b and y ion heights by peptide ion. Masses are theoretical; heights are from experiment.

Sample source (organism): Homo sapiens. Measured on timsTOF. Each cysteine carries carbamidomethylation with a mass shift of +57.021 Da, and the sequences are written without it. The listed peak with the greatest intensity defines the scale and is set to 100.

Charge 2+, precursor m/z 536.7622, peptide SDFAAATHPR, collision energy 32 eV
272.1717  68.90 y2+
510.2783  54.74 y4+
581.3154  60.79 y5+
652.3525  22.97 y6+
723.3896  100.00 y7+
870.4581  32.42 y8+

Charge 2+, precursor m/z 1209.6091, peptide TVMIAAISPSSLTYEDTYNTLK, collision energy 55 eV
516.2850  57.62 b5+
587.3221  100.00 b6+
700.4062  66.11 b7+
983.4680  64.40 y8+
1272.6868  98.29 b13+
1631.7799  62.70 y14+

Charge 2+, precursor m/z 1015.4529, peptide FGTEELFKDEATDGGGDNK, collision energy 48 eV
261.1557  58.20 y2+
547.2471  100.00 y6+
677.3141  64.75 b6+
763.3217  59.81 y8+
834.3588  42.63 y9+
963.4014  49.17 y10+
1078.4283  8.20 y11+

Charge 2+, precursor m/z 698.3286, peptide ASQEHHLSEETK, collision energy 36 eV
553.2365  51.07 b5+
593.2777  88.04 y5+
690.2954  53.27 b6+
706.3618  46.73 y6+
803.3795  51.07 b7+
843.4207  100.00 y7+
980.4796  22.83 y8+
1148.4967  48.90 b10+
1249.5443  31.52 b11+